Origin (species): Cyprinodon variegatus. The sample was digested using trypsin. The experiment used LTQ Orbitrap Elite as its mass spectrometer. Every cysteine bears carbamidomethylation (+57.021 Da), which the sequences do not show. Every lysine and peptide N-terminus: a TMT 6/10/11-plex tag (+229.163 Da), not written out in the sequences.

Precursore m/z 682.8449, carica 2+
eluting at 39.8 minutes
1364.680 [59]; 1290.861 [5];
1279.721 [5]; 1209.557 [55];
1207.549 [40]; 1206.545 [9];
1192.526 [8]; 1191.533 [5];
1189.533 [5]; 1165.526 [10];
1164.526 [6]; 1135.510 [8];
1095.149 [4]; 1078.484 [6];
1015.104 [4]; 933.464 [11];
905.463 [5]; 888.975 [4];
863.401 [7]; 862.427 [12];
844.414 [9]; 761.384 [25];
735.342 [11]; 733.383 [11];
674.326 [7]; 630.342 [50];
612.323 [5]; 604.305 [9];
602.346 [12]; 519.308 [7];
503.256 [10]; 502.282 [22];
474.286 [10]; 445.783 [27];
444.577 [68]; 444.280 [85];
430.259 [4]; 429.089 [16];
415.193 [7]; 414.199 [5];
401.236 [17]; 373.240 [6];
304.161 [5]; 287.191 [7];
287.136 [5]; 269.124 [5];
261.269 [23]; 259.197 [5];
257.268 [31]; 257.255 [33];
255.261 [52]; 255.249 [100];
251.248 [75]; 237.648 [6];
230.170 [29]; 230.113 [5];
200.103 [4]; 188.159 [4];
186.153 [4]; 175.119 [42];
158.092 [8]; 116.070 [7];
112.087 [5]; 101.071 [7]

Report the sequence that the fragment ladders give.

The 2+ precursor at m/z 682.8449 corresponds to a neutral mass of 1363.675 Da.

y fragments, read from the C-terminus, starting with one water and one proton (19.018):
y1 175.119: +156.101 = R
y2 304.161: +129.042 = E
y4 503.256: +199.095 = tentatively A + Q, order unknown
y5 604.305: +101.049 = T
y6 735.342: +131.037 = M
y7 863.401: +128.059 = Q
y9 1078.484: +215.083 = tentatively N + T, or Q + S, order unknown
End of the y ladder to MH+: 286.20 = G with the terminal +229.16

b ladder from the N-terminus, baseline proton = 1.007:
b1 287.191: +286.184 = G with the terminal +229.16
b2 401.236: +114.045 = N
b3 502.282: +101.046 = T
b4 630.342: +128.060 = Q
b5 761.384: +131.042 = M
b6 862.427: +101.043 = T
b7 933.464: +71.037 = A
The last b ion falls 413.21 short of MH+ minus water, which corresponds to a gap, not read here

From b 933.464, y 304.161 and the neutral mass: 128.06 = Q

Record: peptide GNTQMTAQER, matched; mass 1363.672 Da, calculated.

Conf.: very high, 99%
Peak assignments: 175.119 y1; 304.161 y2; 503.256 y4; 604.305 y5; 735.342 y6; 863.401 y7; 1078.484 y9; 287.191 b1; 401.236 b2; 502.282 b3; 630.342 b4; 761.384 b5; 862.427 b6; 933.464 b7; 158.092 y1-NH3; 287.136 y2-NH3; 415.193 y3-NH3; 612.323 b4-H2O; 844.414 b6-H2O; 259.197 a1; 373.240 a2; 474.286 a3; 602.346 a4; 733.383 a5; 674.326 precursor-NH3^2+; 1364.680 precursor; 101.071 imm(Q); 112.087 imm(R-NH3); 230.170 intact tag